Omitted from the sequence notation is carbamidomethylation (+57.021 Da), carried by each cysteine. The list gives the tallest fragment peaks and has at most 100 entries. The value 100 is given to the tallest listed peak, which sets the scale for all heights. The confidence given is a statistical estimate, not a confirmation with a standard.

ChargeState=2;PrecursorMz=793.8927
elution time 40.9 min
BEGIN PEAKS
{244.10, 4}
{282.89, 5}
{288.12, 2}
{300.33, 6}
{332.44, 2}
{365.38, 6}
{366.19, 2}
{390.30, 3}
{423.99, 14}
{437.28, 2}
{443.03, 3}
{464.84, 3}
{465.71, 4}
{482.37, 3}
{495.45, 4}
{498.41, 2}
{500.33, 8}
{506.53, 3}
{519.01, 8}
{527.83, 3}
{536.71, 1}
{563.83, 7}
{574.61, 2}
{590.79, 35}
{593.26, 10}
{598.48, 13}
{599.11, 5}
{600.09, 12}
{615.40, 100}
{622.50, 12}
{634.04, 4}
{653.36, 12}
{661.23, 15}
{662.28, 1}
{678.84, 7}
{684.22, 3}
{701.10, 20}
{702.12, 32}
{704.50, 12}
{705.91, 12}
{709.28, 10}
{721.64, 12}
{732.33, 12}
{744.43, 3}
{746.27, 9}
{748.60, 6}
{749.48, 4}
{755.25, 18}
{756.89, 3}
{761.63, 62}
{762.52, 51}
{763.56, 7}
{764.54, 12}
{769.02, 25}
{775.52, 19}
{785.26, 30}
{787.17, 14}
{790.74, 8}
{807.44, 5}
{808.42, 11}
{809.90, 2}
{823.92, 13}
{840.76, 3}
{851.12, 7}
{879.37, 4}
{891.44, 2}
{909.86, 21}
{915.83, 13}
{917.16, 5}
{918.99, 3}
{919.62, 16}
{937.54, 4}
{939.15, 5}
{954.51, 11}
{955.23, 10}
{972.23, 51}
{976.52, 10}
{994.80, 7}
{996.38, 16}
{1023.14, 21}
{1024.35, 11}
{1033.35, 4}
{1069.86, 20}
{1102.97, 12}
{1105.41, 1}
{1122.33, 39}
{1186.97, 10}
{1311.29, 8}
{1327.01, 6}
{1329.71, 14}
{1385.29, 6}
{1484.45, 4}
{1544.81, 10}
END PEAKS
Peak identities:
ion	m/z
y3 +NEK	390.30
y5 +PQ	615.40
y9	1122.33
y4-H2O	500.33
y5-NH3	598.48
y6-H2O	744.43
y7-H2O	891.44
b3-H2O	300.33
b7-H2O	807.44
b7-NH3	808.42
b8-H2O	954.51
a4	437.28
precursor-H2O²⁺	785.26
Top hit: LM(+15.99)GFVNFFPQNEK
Match confidence: 0.99
PTMs: oxidation on M2 | Chemical formula: C74H107N17O20S | Calculated monoisotopic mass: 1585.7599 Da | Protein match: Oligopeptide ABC transporter, substrate binding protein (oppA, F9UN51) | Protein's organism: Lactiplantibacillus plantarum | Observed mass: 1585.771 Da | Residues whose order the peaks leave open: L1-F4, V5-F8, P9-Q10, N11-K13

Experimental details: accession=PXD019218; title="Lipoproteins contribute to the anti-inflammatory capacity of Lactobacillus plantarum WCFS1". The sample was obtained from Lactiplantibacillus plantarum WCFS1. Lactobacillus plantarum WCFS1 wild type and its lgt (prolipoprotein diacylglyceryl transferase) deletion mutant were compared by proteomics of culture supernatant proteins. The aim was to see how loss of lipoprotein acylation changes the secreted proteins, including release of lipoproteins. Culture supernatant proteins TCA-precipitated, SDS-PAGE, five gel slices per sample, in-gel trypsin digestion, C18 cleanup, nanoLC (EASY-nLC) on LTQ Orbitrap XL, label-free quantitation. Proteolysis was carried out with trypsin. Dissociation method: CID. The fragment scans are low resolution (about ±0.5 m/z).